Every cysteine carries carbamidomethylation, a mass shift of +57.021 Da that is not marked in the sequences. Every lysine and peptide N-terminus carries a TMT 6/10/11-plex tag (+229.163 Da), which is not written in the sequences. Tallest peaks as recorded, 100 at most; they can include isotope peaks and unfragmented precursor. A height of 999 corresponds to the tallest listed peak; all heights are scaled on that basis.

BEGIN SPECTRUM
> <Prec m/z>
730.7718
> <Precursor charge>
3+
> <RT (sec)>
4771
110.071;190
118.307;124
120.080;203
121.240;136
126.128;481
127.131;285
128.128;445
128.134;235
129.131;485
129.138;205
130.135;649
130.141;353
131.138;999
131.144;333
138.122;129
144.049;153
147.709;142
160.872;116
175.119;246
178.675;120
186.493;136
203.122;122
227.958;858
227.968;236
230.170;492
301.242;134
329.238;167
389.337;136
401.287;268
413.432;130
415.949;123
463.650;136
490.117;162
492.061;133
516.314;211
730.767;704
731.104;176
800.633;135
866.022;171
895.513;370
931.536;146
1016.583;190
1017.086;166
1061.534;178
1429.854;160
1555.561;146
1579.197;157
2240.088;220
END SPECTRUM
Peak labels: 126.128 reporter; 127.131 reporter; 128.128 reporter; 128.134 reporter; 129.131 reporter; 129.138 reporter; 130.135 reporter; 130.141 reporter; 131.138 reporter; 131.144 reporter; 175.119 y1; 230.170 tag ion; 301.242 a1; 329.238 b1; 401.287 y3; 516.314 y4; 730.767 parent 3+; 731.104 parent 3+ isotope; 866.022 y14 2+; 895.513 b13 2+; 931.536 y15 2+; 1429.854 y11
Sequence: VMVTTGGTILKDDILR
Est. probability: 90%
Modified residues: only the fixed ones
Calculated mass: 2189.2859 Da
Precursor mass error: +3.5 ppm
Backbone bonds with an ion: 6 of 15
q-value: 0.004
Protein match: ATP-dependent RNA helicase me31b (me31B, P23128)
Organism: Drosophila melanogaster
Precursor neutral mass: 2189.294 Da
Residues whose order the peaks leave open: V3-T5, G6-D12

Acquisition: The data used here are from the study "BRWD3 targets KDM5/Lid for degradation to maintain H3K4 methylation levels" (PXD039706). Biological source: Drosophila melanogaster. Sample conditions: material: embryos; time: 18-24 h after egg laying; extract: anti-HA immunoprecipitation; mixed conditions: BRWD3-HA IP and Oregon-R control IP, 3 replicates each. Proteins were subjected to digestion with trypsin. Instrument: Orbitrap Fusion; fragmentation: HCD.